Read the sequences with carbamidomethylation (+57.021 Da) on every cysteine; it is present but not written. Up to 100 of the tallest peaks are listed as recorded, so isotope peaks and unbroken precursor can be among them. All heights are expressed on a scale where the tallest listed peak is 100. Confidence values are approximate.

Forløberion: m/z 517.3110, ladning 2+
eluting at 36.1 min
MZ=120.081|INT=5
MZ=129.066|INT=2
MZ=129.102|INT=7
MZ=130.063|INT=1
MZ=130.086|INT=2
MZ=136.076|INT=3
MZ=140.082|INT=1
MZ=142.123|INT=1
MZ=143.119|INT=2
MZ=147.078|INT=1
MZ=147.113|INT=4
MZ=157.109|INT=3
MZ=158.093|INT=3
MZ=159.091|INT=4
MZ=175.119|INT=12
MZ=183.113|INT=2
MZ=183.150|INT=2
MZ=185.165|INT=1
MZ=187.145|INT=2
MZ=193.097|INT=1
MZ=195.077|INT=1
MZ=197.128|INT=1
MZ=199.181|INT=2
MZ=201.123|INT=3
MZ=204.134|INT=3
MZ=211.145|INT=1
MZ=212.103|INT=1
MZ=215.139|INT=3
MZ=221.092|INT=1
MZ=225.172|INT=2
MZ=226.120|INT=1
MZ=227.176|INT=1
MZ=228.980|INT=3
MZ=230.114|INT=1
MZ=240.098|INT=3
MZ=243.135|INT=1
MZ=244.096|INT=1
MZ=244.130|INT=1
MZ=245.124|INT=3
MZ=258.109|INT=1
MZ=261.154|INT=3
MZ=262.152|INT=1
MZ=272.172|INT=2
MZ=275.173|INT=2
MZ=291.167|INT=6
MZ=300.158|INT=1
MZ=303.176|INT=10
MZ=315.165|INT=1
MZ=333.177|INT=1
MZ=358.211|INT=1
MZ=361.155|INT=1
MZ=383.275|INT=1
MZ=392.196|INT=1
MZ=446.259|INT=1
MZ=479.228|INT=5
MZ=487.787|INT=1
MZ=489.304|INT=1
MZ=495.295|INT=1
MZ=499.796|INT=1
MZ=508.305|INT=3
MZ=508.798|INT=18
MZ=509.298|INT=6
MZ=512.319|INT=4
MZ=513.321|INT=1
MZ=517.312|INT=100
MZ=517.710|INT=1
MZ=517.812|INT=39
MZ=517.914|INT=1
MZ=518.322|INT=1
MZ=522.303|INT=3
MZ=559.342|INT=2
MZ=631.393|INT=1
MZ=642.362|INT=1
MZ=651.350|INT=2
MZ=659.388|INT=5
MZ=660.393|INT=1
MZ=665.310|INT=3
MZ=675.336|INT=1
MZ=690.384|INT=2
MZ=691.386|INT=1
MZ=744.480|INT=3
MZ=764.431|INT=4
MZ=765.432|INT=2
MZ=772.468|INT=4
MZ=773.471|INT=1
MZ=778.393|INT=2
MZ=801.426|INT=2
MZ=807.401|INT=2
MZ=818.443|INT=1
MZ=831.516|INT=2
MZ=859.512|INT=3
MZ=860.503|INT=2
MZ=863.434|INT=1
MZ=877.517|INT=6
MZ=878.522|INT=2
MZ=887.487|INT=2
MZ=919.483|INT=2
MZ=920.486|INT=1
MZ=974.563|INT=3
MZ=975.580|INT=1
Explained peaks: 175.12 (y1 +R), 262.15 (y2 +S), 522.30 (y4 +FL), 651.35 (y5 +E), 764.43 (y6 +I), 877.52 (y7 +I), 383.28 (b3 +RII), 512.32 (b4 +E), 659.39 (b5 +F), 772.47 (b6 +L), 859.51 (b7 +S), 157.11 (y1-H2O), 158.09 (y1-NH3), 245.12 (y2-NH3), 358.21 (y3-NH3), 495.30 (b4-NH3), 642.36 (b5-NH3), 631.39 (a5), 744.48 (a6), 508.31 (p-H2O(2+)), 508.80 (p-NH3(2+)), 517.31 (p(2+)), 120.08 (imm. F), 509.30 (p-NH3(2+) M+1), 513.32 (b4 M+1), 517.81 (p(2+) M+1), 660.39 (b5 M+1), 765.43 (y6 M+1), 773.47 (b6 M+1), 878.52 (y7 M+1)
Best candidate: RIIEFLSR
Estimated probability: 0.99
Modified residues: none
Bond coverage: 7 of 7
Measured neutral mass: 1032.607 Da
Stretches of unproven order: none
Likely also present: ITQMILEGK, 2+, precursor 516.79. Ions: 147.11 (y1), 204.13 (y2), 215.14 (b2), 333.18 (y3), 446.26 (y4), 559.34 (y5), 690.38 (y6), 818.44 (y7)

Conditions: Recorded for this sample: organism: Metallosphaera javensis; material: whole cells; treatment: none (host monoculture). Protease: trypsin. Acquisition details: instrument Orbitrap Exploris 480, fragmentation HCD.